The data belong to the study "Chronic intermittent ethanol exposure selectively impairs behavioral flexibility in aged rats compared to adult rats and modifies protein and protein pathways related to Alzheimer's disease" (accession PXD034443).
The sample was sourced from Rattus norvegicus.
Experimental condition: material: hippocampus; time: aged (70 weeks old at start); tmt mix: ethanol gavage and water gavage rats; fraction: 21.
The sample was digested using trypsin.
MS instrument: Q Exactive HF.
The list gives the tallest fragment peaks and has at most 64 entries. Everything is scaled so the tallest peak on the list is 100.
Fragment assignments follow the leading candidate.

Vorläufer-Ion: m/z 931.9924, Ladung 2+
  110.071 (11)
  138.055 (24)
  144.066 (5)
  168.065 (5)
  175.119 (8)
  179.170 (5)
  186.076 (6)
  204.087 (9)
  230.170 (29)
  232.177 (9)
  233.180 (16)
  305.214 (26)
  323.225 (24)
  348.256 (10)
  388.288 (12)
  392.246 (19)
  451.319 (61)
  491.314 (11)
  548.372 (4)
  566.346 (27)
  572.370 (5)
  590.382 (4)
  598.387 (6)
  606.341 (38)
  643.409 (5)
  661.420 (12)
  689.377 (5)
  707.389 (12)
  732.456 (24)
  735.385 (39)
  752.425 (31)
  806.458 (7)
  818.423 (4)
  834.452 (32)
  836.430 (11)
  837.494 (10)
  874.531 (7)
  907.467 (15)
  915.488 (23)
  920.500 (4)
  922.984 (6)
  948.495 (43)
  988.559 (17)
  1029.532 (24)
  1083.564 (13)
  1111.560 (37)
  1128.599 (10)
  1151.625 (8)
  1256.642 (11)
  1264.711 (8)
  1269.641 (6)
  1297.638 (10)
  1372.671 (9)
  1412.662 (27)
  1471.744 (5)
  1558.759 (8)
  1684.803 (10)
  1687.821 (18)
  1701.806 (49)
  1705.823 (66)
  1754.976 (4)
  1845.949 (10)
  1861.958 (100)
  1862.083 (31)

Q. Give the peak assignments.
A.
451.319 → y1 +K(+304.21)
566.346 → y2 +D
752.425 → y3 +W
915.488 → y4 +Y
1029.532 → y5 +N
1128.599 → y6 +V
1372.671 → y8 +DE
1471.744 → y9 +V
392.246 → b1 +(+304.21)-S
491.314 → b2 +V
606.341 → b3 +D
735.385 → b4 +E
834.452 → b5 +V
948.495 → b6 +N
1111.560 → b7 +Y
1297.638 → b8 +W
1412.662 → b9 +D
707.389 → a4
806.458 → a5
920.500 → a6
1083.564 → a7
1269.641 → a8
922.984 → precursor-18^2
305.214 → intact tag

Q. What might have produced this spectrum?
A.
1) (+304.21)-SVDEVNYWDK(+304.21)	very high

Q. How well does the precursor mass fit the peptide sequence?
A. The error is -0.3 ppm relative to the theoretical m/z of 931.9926.

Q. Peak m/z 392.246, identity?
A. Ion: b1. m/z: 392.246. Corresponds to the first residue (S), charge 1+.

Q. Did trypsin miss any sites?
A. No missed sites.